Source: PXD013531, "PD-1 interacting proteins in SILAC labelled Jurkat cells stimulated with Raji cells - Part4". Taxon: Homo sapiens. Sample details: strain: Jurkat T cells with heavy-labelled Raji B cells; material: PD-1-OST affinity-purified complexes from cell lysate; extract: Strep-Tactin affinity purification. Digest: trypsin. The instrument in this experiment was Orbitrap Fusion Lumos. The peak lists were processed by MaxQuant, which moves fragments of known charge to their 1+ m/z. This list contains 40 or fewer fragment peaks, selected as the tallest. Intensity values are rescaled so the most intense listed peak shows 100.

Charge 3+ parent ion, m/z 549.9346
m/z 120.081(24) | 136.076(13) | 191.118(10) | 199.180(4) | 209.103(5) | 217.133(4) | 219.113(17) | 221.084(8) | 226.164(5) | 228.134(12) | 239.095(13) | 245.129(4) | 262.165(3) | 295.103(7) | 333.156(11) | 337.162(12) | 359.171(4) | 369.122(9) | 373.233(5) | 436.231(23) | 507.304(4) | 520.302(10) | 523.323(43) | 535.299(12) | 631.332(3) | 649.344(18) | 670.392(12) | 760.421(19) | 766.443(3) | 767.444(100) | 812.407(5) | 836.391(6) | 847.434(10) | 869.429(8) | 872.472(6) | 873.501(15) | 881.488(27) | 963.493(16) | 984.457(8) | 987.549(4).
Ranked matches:
1. AHQVVEDGYEFFAK(+8.01), probability 0.99
Formula: C70[13C]6H106N16[15N]2O23 | Mass error: -0.0 ppm | Share of listed intensity explained: 31% | Bond coverage: 11 of 13 | Neutral mass: 1646.782 Da | Residues whose order the peaks leave open: A1-H2, A13-K14
What each peak is: 120.081: imm. F; 436.231: b4; 649.344: y5; 136.076: imm. Y; 337.162: b3; 535.299: b5; 520.302: y4; 984.457: y8; 869.429: y7; 836.391: b8; 209.103: b2; 812.407: y6; 226.164: y2; 373.233: y3; 507.304: a5; 631.332: y5-H2O